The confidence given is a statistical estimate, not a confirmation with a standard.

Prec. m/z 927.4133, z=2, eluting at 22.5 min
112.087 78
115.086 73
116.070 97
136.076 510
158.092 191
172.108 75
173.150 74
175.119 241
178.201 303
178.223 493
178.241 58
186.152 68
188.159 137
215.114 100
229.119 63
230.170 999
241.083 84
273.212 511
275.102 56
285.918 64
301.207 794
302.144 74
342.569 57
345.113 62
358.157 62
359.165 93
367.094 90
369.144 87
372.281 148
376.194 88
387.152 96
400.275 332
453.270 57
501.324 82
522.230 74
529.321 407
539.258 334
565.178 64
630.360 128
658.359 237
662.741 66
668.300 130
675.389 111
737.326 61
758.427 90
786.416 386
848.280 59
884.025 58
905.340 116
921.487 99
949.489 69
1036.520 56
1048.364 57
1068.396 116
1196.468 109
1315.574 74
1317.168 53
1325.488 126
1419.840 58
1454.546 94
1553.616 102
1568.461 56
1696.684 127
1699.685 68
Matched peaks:
* 112.087 = R-NH3 immonium
* 158.092 = y1-NH3
* 175.119 = y1
* 230.170 = intact tag
* 372.281 = a1
* 387.152 = internal EADA
* 400.275 = b1
* 501.324 = a2
* 529.321 = b2
* 758.427 = a5
* 786.416 = b5
* 1068.396 = y9
* 1325.488 = y12
* 1454.546 = y13
Sequence: [Acetyl]-K[TMT6plex]EADANPSC[Carbamidomethyl]AGM[Oxidation]C[Carbamidomethyl]R
Posterior probability: 90%
Other candidates: none in contention
Chemical formula: C69[13C]4H121N22[15N]O27S3; Monoisotopic mass: 1852.8069 Da; Precursor error: +2.8 ppm; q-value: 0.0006; Source protein: Nuclear pore complex protein Nup85 (Nup85, Q8R480); Location: 218-231; Protein's organism: Mus musculus; Measured neutral mass: 1852.812 Da

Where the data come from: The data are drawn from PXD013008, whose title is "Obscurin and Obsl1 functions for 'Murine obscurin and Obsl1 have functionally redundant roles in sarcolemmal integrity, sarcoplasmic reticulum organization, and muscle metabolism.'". Sample source (organism): Mus musculus. Sample details: run type: fraction series; material: soleus muscle. Digestion protease: trypsin. Which instrument and fragmentation? LTQ Orbitrap Elite and HCD.